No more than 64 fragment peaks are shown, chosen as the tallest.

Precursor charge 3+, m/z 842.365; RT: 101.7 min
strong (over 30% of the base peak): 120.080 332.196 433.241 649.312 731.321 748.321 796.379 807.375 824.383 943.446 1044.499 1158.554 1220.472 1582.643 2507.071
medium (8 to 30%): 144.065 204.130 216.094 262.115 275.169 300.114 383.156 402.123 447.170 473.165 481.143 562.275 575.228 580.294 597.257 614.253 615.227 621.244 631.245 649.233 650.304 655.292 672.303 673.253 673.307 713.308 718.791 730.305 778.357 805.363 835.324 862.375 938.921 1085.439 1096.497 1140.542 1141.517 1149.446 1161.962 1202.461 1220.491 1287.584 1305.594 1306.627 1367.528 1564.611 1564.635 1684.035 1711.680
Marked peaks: 204.130: y2 +GK, 275.169: y3 +A, 332.196: y4 +G, 433.241: y5 +T, 562.275: y6 +E, 649.312: y7 +S, 796.379: y8 +F, 943.446: y9 +F, 1044.499: y10 +T, 1158.554: y11 +N, 1305.594: y12 +F, 938.921: y19++, 748.321: b7, 862.375: b9 +GG, 1149.446: b12 +GDD, 1220.472: b13 +A, 1367.528: b14 +F, 1582.643: b16 +NT, 1140.542: y11-H2O, 1141.517: y11-NH3, 1287.584: y12-H2O, 383.156: b4-CH4SO, 631.245: b6-H2O, 730.305: b7-H2O, 1085.439: b12-CH4SO, 1202.461: b13-H2O, 1564.611: b16-H2O, 1711.680: b17-H2O, 120.080: imm. F
Possible identities:
#1 M[+15.9949]PSDTTVGGGDDAFNTFFSETGAGK: secure
Modified residues: oxidation on M1
Molecular formula: C107H157N27O42S
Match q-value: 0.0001
Observed mass: 2524.073 Da
Stretches of unproven order: M1-T6, G10-D12, G24-K25

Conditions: Sample details: organism: Physcomitrella patens. The proteins were cleaved with trypsin. For these measurements the instrument was TripleTOF 5600.